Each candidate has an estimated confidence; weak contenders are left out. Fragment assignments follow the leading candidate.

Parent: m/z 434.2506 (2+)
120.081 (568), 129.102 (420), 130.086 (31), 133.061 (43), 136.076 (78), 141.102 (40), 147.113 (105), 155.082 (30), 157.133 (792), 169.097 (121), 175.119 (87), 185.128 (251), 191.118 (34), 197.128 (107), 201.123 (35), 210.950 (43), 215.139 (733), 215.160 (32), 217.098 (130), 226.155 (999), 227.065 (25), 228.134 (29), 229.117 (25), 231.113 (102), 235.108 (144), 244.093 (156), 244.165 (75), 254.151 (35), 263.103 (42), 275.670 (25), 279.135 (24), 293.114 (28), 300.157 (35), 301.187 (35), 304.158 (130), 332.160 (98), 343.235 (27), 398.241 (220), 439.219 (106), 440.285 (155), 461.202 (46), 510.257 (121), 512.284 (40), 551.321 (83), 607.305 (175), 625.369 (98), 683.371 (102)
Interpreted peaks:
- 215.14: y2 +PV
- 343.24: y3 +K
- 440.29: y4 +P
- 683.37: y6 +DQ
- 185.13: b2 +AL
- 300.16: b3 +D
- 197.13: y2-H2O
- 551.32: y5-NH3
- 157.13: a2
Possible peptides:
* ALDQPKPV: 0.98
Calculated monoisotopic mass: 866.4862 Da | Precursor error: +0.6 ppm | Protein: Xylosidase/arabinosidase, putative (AFUA_2G04480, Q4WHR4) | Position in protein: 365-372 | Observed mass: 866.487 Da | Order not fixed by the main ion series: A1-L2, P7-V8

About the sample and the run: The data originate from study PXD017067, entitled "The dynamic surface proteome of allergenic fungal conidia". Conditions of this sample: material: resting conidia. The digesting enzyme was trypsin. For these measurements the instrument was Q Exactive.